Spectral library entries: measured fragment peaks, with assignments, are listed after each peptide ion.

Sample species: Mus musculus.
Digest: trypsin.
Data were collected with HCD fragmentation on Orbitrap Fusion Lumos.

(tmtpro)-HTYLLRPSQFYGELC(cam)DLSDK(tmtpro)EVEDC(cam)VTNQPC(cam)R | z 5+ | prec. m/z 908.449
102.055 <91>(imm(E)) 120.081 <164>(imm(F)) 136.076 <235>(imm(Y)) 175.119 <124>(y1) 178.258 <398> 178.268 <72>
187.071 <77>(internal-GE) 201.123 <112>(internal-LS) 230.170 <210> 276.064 <181>(internal-C(cam)D) 305.214 <223>(cleaved tag) 388.289 <211>
415.176 <116>(y3-NH3) 418.299 <101> 432.202 <469>(y3) 442.275 <147>(b1) 451.320 <233> 482.969 <155>
483.303 <204> 492.301 <78> 508.341 <82> 515.982 <72> 544.831 <106>(b6++) 554.870 <173>
560.262 <112>(y4) 564.405 <112> 587.677 <125> 589.247 <81> 611.356 <128> 635.369 <87>(internal-SDK(tmtpro))
674.305 <180>(y5) 700.903 <243>(b9++) 723.951 <158> 737.949 <86> 760.441 <249> 764.410 <93>(internal-SDK(tmtpro)E)
774.438 <412>(b10++) 775.355 <424>(y6) 817.471 <167> 841.973 <119> 855.971 <230>(b11++) 863.475 <76>
873.511 <89> 874.420 <98>(y7) 881.010 <126> 884.477 <417>(b12++) 916.530 <116> 926.001 <77>
930.555 <132> 935.001 <168> 949.000 <999>(b13++) 969.970 <86>(y13++) 992.529 <84> 1005.545 <269>(b14++)
1027.482 <96>(y14++) 1034.447 <165>(y8) 1054.547 <77>(b21+++) 1061.599 <131> 1062.601 <147> 1070.998 <170>(y15++)
1108.737 <112> 1143.071 <365>(b16++) 1149.475 <194>(y9) 1278.517 <184>(y10)
Chance of being right: 99%

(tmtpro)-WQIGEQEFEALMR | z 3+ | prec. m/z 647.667
101.071 <81>(imm(Q)) 102.055 <125>(imm(E)) 120.081 <297>(imm(F)) 159.076 <78>(internal-GE-CO) 169.134 <92> 175.119 <269>(y1)
178.255 <142> 178.265 <220> 183.149 <120> 187.071 <240>(internal-GE) 213.087 <74> 217.134 <64>
230.171 <80> 232.153 <80> 240.098 <107>(internal-EQ-H2O) 241.082 <68> 245.129 <76> 246.150 <72>
258.108 <110>(internal-EQ) 277.119 <100>(internal-EF) 287.670 <77> 289.133 <73>(y2-NH3) 296.181 <103> 305.214 <174>(cleaved tag)
306.160 <143>(y2) 310.179 <105> 311.172 <75> 322.241 <71> 328.130 <70> 337.223 <82>
348.155 <67>(internal-FEA) 359.172 <100> 360.155 <66> 399.202 <64> 419.246 <105>(y3) 434.257 <211>
451.320 <129> 463.299 <96>(a1) 487.284 <88> 490.281 <346>(y4) 491.293 <418>(b1) 503.246 <75>(y8-H2O++)
505.294 <393> 508.319 <124> 538.268 <85> 542.291 <82> 591.358 <98>(a2) 619.358 <888>(b2)
634.354 <97> 641.358 <234> 658.368 <100> 659.369 <999> 692.344 <84> 704.443 <98>(a3)
732.437 <278>(b3) 766.392 <425>(y6) 789.457 <209>(b4) 869.505 <100> 895.433 <310>(y7) 918.500 <165>(b5)
1006.471 <143>(y8-NH3) 1023.494 <190>(y8) 1152.534 <67>(y9) 1209.555 <187>(y10)
Chance of being right: 99%

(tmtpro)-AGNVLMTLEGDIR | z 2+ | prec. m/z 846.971
110.071 <41> 114.263 <35> 120.081 <112> 135.571 <37> 136.076 <99> 141.089 <42>
158.964 <48> 159.405 <45> 161.955 <56> 169.917 <48> 175.119 <159>(y1) 177.837 <48>
178.258 <776> 178.268 <108> 178.273 <56> 181.450 <46> 183.149 <55> 184.074 <59>
187.231 <49> 194.739 <45> 210.025 <57> 228.089 <47> 230.171 <138> 252.905 <49>
271.177 <51>(y2-NH3) 288.203 <999>(y2) 305.215 <103>(cleaved tag) 317.189 <50> 335.638 <64> 360.665 <61>
361.218 <63> 364.459 <55> 376.251 <80>(b1) 443.229 <65>(y4-NH3) 451.320 <194> 460.252 <129>(y4)
472.746 <58> 535.029 <55> 547.317 <132>(b3) 564.407 <64> 645.820 <51> 646.384 <174>(b4)
659.398 <57> 759.470 <183>(b5) 799.879 <218> 805.359 <56> 885.668 <66> 890.514 <75>(b6)
923.043 <61> 1040.058 <58> 1047.549 <94>(y9) 1096.765 <56> 1097.568 <65> 1233.685 <87>(b9)
1297.301 <61> 1337.510 <59> 1405.724 <72>(b11) 1463.762 <84> 1532.792 <123> 1533.802 <131>
1535.805 <340> 1536.807 <350> 1538.810 <188> 1605.892 <67>
Chance of being right: 99%